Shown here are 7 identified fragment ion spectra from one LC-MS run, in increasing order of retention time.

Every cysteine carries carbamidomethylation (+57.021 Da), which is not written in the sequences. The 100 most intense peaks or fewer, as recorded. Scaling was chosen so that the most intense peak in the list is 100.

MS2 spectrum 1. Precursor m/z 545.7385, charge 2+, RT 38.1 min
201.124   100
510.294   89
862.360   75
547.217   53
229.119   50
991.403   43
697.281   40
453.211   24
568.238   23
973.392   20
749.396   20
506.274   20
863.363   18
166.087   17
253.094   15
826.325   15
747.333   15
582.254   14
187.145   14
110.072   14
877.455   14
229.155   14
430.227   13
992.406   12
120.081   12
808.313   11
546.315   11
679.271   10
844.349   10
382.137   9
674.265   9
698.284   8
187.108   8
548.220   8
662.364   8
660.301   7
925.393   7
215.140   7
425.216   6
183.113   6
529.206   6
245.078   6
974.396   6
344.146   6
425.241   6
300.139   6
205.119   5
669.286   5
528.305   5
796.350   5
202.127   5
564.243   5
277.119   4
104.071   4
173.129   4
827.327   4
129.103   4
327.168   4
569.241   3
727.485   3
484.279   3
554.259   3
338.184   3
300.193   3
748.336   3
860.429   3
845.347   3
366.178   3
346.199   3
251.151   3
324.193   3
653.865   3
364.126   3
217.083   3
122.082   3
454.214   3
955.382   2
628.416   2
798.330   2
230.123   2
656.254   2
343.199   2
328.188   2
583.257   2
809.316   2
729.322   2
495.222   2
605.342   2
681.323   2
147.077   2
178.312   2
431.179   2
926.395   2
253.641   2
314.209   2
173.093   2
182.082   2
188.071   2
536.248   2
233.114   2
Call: VEDSIHDEF
Match confidence: 99%
Modifications: none; Precursor error: +0.9 ppm; Protein's organism: Homo sapiens
Ion assignments: 110.072: immonium H, 120.081: immonium F, 166.087: y1, 201.124: a2, 202.127: a2+i, 217.083: int. ED-CO, 229.119: b2, 230.123: b2+i, 245.078: int. ED, 251.151: int. IH, 253.094: int. HD, 277.119: y2-H2O, 338.184: int. SIH, 344.146: b3, 364.126: int. HDE-H2O, 366.178: int. IHD, 382.137: int. HDE, 431.179: b4, 453.211: int. DSIH, 454.214: int. DSIH+i, 495.222: int. IHDE, 529.206: y4-H2O, 660.301: y5, 681.323: b6, 729.322: y6-H2O, 747.333: y6, 748.336: y6+i, 796.350: b7, 844.349: y7-H2O, 845.347: y7-H2O+i, 862.360: y7, 863.363: y7+i, 925.393: b8, 926.395: b8+i, 973.392: y8-H2O, 974.396: y8-H2O+i, 991.403: y8, 992.406: y8+i

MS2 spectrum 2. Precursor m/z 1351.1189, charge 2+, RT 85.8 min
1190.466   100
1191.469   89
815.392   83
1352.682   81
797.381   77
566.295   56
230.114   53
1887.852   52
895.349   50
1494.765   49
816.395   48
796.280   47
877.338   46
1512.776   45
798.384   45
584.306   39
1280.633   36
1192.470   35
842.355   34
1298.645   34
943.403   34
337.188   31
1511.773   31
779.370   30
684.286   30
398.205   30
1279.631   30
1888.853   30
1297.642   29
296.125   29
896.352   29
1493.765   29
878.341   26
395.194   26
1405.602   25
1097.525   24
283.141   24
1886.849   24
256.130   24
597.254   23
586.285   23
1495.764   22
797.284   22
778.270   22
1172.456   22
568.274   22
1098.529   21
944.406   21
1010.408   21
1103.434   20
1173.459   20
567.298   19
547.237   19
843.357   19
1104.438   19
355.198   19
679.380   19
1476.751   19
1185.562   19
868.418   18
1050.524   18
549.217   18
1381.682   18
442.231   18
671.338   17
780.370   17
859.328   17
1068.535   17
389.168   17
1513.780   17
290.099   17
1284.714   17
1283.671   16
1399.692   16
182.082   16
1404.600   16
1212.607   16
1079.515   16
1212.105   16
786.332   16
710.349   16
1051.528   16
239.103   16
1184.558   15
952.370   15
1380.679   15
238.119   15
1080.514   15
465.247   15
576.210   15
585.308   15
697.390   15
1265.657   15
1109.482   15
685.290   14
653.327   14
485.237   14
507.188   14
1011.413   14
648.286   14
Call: TQPASVSGSPGQSITISCTGTSSDVGGY
Match confidence: 99%
Modifications: only the fixed ones; Precursor error: +1.8 ppm; Protein's organism: Homo sapiens
Ion assignments: 182.082: y1, 230.114: b2, 238.119: int. PAS-H2O, 239.103: y2, 256.130: int. PAS, 283.141: int. PGQ, 290.099: int. SSD, 296.125: y3, 355.198: int. PASV, 389.168: int. SSDV, 395.194: y4, 398.205: b4, 442.231: int. PASVS, 485.237: b5, 566.295: b6-H2O, 567.298: b6-H2O+i, 584.306: b6, 585.308: b6+i, 597.254: y6, 653.327: b7-H2O, 671.338: b7, 684.286: y7, 685.290: y7+i, 710.349: b8-H2O, 797.381: b9-H2O, 798.384: b9-H2O+i, 815.392: b9, 816.395: b9+i, 842.355: y9, 843.357: y9+i, 943.403: y10, 944.406: y10+i, 1079.515: b12-H2O, 1080.514: b12-H2O+i, 1097.525: b12, 1098.529: b12+i, 1103.434: y11, 1104.438: y11+i, 1172.456: y12-H2O, 1173.459: y12-H2O+i, 1184.558: b13, 1185.562: b13+i, 1190.466: y12, 1191.469: y12+i, 1192.470: y12+2i, 1279.631: b14-H2O, 1280.633: b14-H2O+i, 1297.642: b14, 1298.645: b14+i, 1380.679: b15-H2O, 1381.682: b15-H2O+i, 1404.600: y14, 1405.602: y14+i, 1493.765: b16-H2O, 1494.765: b16-H2O+i, 1495.764: b16-H2O+2i, 1511.773: b16, 1512.776: b16+i, 1513.780: b16+2i, 1886.849: y19, 1887.852: y19+i, 1888.853: y19+2i

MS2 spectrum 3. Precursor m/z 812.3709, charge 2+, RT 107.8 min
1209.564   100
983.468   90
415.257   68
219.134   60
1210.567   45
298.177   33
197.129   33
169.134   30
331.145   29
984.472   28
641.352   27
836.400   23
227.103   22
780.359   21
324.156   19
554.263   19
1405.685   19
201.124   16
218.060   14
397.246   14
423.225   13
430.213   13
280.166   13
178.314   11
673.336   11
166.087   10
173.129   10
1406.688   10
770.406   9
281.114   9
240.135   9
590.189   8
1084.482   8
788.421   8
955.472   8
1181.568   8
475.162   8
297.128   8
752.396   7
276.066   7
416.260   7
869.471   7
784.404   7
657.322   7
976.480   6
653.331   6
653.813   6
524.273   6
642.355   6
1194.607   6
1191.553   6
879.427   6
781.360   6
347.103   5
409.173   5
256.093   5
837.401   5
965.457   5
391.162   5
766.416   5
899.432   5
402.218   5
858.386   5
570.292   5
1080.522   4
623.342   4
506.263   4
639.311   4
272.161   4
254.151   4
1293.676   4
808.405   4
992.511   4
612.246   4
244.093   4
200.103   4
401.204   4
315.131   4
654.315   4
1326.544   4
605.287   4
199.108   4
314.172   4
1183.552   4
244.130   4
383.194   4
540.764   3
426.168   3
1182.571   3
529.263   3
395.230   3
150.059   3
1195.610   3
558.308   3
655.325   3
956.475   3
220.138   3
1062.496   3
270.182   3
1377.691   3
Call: SLAEQQLVDCAQDF
Match confidence: 90%
Modifications: only the fixed ones; Precursor error: +1.6 ppm; Protein's organism: Homo sapiens
Ion assignments: 166.087: y1, 173.129: a2, 201.124: b2, 254.151: b3-H2O, 272.161: b3, 281.114: y2, 383.194: b4-H2O, 391.162: y3-H2O, 401.204: b4, 409.173: y3, 529.263: b5, 639.311: b6-H2O, 657.322: b6, 752.396: b7-H2O, 770.406: b7, 869.471: b8

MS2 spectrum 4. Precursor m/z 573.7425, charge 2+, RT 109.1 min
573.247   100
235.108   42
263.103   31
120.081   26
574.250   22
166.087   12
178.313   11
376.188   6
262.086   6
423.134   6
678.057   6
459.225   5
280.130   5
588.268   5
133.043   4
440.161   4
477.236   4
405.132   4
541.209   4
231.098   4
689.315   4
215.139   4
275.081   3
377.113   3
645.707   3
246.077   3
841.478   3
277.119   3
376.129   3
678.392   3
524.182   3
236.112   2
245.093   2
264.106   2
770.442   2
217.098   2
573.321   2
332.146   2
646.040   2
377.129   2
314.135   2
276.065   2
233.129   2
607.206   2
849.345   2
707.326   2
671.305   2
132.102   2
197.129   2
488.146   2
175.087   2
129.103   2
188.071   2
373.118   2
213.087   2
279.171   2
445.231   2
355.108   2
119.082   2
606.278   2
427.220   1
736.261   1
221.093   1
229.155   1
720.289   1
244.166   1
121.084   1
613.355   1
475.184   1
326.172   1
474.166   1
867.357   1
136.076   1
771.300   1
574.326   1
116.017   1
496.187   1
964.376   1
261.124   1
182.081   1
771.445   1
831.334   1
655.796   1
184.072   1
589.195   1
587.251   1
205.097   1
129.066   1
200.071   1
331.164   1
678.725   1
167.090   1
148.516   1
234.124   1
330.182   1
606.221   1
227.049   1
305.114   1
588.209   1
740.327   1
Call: DFLTETCNF
Match confidence: 99%
Modifications: only the fixed ones; Precursor error: +0.5 ppm; Protein's organism: Homo sapiens
Ion assignments: 120.081: immonium F, 121.084: immonium F+i, 133.043: immonium C(cam), 166.087: y1, 167.090: y1+i, 197.129: int. LT-H2O, 213.087: int. TE-H2O, 215.139: int. LT, 231.098: int. TE, 235.108: a2, 236.112: a2+i, 245.093: b2-H2O, 262.086: int. TC, 263.103: b2, 264.106: b2+i, 275.081: int. CN, 280.130: y2, 314.135: int. TET-H2O, 332.146: int. TET, 376.129: int. TCN, 376.188: b3, 423.134: y3-NH3, 440.161: y3, 445.231: int. LTET, 459.225: b4-H2O, 477.236: b4, 524.182: y4-NH3, 541.209: y4, 588.268: b5-H2O, 606.278: b5, 689.315: b6-H2O, 707.326: b6, 771.300: y6, 849.345: b7-H2O, 867.357: b7, 964.376: b8-NH3

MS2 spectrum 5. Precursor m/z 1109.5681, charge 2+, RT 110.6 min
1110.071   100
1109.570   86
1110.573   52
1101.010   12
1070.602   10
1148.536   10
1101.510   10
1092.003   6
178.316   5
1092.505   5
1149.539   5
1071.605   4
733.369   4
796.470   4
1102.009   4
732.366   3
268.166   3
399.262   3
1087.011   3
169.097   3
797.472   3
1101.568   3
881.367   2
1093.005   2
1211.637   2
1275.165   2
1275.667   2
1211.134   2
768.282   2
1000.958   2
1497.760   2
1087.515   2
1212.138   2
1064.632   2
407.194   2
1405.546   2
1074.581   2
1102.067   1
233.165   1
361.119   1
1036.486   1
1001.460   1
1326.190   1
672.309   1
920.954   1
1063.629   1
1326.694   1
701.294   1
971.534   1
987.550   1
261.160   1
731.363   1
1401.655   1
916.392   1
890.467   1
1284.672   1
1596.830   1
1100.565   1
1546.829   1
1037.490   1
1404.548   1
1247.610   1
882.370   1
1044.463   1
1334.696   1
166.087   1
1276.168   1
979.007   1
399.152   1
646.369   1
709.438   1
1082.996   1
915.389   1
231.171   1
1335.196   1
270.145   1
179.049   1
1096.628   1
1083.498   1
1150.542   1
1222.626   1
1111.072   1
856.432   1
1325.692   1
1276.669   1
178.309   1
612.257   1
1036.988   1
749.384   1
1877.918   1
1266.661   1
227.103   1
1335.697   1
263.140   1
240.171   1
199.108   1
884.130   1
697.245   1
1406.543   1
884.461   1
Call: NNATRDTIFDVPVERVQPF
Match confidence: 90%
Modifications: none; Precursor error: +1.7 ppm; Protein's organism: Homo sapiens
Ion assignments: 166.087: y1, 263.140: y2, 646.369: y5, 672.309: b6, 856.432: b15-NH3^2, 971.534: y8, 1070.602: y9, 1071.605: y9+i, 1100.565: parent-H2O^2, 1109.570: parent^2, 1110.071: parent^2+i, 1110.573: parent^2+2i, 1111.072: parent^2+3i, 1148.536: b10, 1149.539: b10+i, 1150.542: b10+2i, 1247.610: b11, 1546.829: y13

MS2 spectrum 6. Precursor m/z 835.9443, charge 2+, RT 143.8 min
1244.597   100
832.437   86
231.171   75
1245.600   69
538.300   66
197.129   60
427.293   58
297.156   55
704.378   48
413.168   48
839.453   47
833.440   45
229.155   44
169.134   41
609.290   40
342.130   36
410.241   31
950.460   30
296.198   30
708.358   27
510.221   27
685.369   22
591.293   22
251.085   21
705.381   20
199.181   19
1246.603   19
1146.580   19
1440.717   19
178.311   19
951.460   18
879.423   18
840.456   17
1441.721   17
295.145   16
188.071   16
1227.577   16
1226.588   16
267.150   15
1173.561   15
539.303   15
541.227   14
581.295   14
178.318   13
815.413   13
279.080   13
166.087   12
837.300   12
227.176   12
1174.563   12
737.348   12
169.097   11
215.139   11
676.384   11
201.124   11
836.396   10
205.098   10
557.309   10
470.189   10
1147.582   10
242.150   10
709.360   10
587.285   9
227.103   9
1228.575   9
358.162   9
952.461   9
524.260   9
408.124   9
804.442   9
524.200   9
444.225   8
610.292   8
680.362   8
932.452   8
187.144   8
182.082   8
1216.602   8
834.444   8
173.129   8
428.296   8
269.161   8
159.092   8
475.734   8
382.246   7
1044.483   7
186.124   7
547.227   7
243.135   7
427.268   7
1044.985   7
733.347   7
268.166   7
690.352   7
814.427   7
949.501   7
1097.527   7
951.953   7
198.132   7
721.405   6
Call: FFPAQIQPEDAPVVL
Match confidence: 99%
Modifications: none; Precursor error: +1.5 ppm; Protein's organism: Homo sapiens
Ion assignments: 231.171: y2, 267.150: a2, 268.166: int. APV, 295.145: b2, 296.198: int. PVV, 297.156: int. PAQ, 342.130: int. PED, 410.241: int. PAQI, 413.168: int. PEDA, 427.293: y4, 428.296: y4+i, 444.225: int. FPAQ, 470.189: int. QPED, 510.221: int. PEDAP, 538.300: int. PAQIQ, 539.303: int. PAQIQ+i, 591.293: b5, 609.290: int. PEDAPV, 610.292: int. PEDAPV+i, 676.384: a6, 704.378: b6, 705.381: b6+i, 804.442: a7, 814.427: b7-H2O, 815.413: b7-NH3, 832.437: b7, 833.440: b7+i, 834.444: b7+2i, 839.453: y8, 840.456: y8+i, 949.501: y9-H2O, 1173.561: b10, 1174.563: b10+i, 1216.602: a11, 1226.588: b11-H2O, 1227.577: b11-NH3, 1228.575: b11-NH3+i, 1244.597: b11, 1245.600: b11+i, 1246.603: b11+2i, 1440.717: b13, 1441.721: b13+i

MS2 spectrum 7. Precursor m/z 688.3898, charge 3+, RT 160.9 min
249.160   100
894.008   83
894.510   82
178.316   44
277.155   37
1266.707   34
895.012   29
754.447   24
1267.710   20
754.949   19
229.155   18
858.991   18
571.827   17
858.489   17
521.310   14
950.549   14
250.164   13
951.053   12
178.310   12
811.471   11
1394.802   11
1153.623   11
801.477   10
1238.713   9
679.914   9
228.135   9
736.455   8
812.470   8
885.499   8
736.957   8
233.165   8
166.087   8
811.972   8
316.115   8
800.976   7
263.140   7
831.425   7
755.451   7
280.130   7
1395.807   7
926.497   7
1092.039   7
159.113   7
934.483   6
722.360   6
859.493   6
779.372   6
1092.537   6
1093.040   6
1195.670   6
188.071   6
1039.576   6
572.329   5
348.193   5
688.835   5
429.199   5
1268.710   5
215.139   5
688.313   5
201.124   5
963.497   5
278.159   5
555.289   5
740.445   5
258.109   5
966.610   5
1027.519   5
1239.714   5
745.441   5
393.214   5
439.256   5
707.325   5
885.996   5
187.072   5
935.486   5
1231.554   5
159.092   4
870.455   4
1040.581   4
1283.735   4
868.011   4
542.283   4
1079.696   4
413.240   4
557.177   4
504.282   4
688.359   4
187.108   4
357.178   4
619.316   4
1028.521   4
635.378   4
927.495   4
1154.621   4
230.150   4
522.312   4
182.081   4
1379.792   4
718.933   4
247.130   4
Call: YLADEIIIRDLNIKINF
Match confidence: 99%
Modifications: none; Precursor error: +0.6 ppm; Protein's organism: Homo sapiens
Ion assignments: 166.087: y1, 249.160: a2, 250.164: a2+i, 277.155: b2, 278.159: b2+i, 280.130: y2, 316.115: int. ADE, 348.193: b3, 393.214: y3, 429.199: int. LADE, 504.282: y4-NH3, 521.310: y4, 522.312: y4+i, 679.914: y11^2, 736.455: y12^2, 736.957: y12^2+i, 800.976: y13^2, 801.477: y13^2+i, 858.489: y14^2, 858.991: y14^2+i, 859.493: y14^2+2i, 885.499: y15-NH3^2, 885.996: y15-NH3^2+i, 894.008: y15^2, 894.510: y15^2+i, 895.012: y15^2+2i, 950.549: y16^2, 951.053: y16^2+i

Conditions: The analysed material came from Homo sapiens. Conditions of this sample: method: Orbitrap Fusion Lumos, chymotrypsin digest, EThcD. The digestion used chymotrypsin. Fragmentation was carried out by HCD.